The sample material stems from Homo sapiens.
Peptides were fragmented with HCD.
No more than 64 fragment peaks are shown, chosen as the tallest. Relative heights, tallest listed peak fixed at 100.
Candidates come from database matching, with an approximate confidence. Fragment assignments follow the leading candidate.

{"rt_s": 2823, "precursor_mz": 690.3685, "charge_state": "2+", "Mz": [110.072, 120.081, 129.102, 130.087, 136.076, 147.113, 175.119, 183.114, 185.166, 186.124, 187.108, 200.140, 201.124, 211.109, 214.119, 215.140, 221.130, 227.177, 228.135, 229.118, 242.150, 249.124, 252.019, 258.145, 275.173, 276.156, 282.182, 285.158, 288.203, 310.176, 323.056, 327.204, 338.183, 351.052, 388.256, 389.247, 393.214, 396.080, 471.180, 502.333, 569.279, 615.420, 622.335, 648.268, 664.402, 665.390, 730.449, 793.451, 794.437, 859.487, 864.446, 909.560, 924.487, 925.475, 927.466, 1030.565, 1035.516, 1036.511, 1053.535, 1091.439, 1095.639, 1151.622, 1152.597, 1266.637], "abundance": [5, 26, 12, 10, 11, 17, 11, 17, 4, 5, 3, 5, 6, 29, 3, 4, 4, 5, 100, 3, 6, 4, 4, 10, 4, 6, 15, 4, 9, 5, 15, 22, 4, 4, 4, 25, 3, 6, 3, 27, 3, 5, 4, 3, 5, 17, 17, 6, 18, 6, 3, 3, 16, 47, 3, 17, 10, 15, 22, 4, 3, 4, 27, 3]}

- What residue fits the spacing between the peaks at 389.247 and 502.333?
  With a residue mass of 113.084, leucine or isoleucine (L/I) matches the gap of 113.086.

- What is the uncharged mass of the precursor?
  1378.722 Da, found by subtracting 1.00728 from the m/z and multiplying the difference by 2.

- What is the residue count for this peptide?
  The peptide has 11 residues.

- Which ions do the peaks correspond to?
  * 129.102 = y(1)-18
* 130.087 = y(1)-17
* 136.076 = imm. Y
* 147.113 = y(1)
* 186.124 = internal NV-28
* 200.140 = a(2)
* 211.109 = b(2)-17
* 214.119 = internal NV
* 227.177 = internal LL
* 228.135 = b(2)
* 258.145 = y(2)-18
* 276.156 = y(2)
* 310.176 = b(3)-17
* 327.204 = b(3)
* 389.247 = y(3)
* 502.333 = y(4)
* 569.279 = b(5)-17
* 665.390 = y(5)
* 794.437 = y(6)
* 925.475 = y(7)
* 1035.516 = y(8)-18
* 1036.511 = y(8)-17
* 1053.535 = y(8)
* 1152.597 = y(9)
* 1266.637 = y(10)

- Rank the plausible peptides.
  1. LNVQMEYLLQ[Deamidated]K: 0.98